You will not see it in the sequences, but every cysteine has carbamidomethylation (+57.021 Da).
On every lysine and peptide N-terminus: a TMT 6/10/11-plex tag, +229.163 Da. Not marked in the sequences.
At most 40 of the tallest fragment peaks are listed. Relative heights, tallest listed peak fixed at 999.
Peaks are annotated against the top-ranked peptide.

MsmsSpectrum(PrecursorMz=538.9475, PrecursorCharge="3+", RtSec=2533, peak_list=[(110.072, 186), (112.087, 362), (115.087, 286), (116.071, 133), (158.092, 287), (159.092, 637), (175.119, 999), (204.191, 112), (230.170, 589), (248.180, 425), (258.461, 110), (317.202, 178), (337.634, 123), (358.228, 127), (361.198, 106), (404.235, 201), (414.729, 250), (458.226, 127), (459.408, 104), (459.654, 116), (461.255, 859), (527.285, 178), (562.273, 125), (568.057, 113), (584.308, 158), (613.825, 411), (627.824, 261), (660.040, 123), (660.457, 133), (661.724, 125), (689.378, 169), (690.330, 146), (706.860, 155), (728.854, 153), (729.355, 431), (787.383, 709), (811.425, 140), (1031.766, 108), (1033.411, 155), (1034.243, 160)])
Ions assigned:
* 175.119 = y1 +R
* 361.198 = y2 +W
* 562.273 = y4 +NS
* 690.330 = y5 +Q
* 787.383 = y6 +P
* 317.202 = b1 +S
* 404.235 = b2 +S
* 461.255 = b3 +G
* 414.729 = b6^2 +PNR
* 527.285 = b8^2 +PQ
* 584.308 = b9^2 +N
* 627.824 = b10^2 +S
* 158.092 = y1-NH3
* 811.425 = b6-NH3
* 112.087 = R-NH3 immonium
* 159.092 = W immonium
* 230.170 = tag ion
Putative peptide: SSGPNRPQNSWR (prob. 0.99)
PTMs: only the fixed ones; Elemental formula: C65[13C]4H108N23[15N]O21; Monoisotopic mass: 1613.8225 Da; Error: -1.2 ppm; Explained intensity: 60%; Cleavages seen: 9 of 11; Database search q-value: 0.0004; Protein match: Autophagy-related protein 2 homolog A (Atg2a, Q6P4T0); Position in protein: 1437-1448; Organism: Mus musculus; Measured neutral mass: 1613.821 Da; Order not shown by the fragments: P4-R6

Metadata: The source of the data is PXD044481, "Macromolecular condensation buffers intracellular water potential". The biological material was derived from Mus musculus. Conditions of this sample: material: primary lung fibroblasts; tmt channels: control, hypoosmotic, hyperosmotic, low temperature, high temperature (duplicates) mixed in one run. Protease: trypsin. Instrument: Q Exactive, HCD.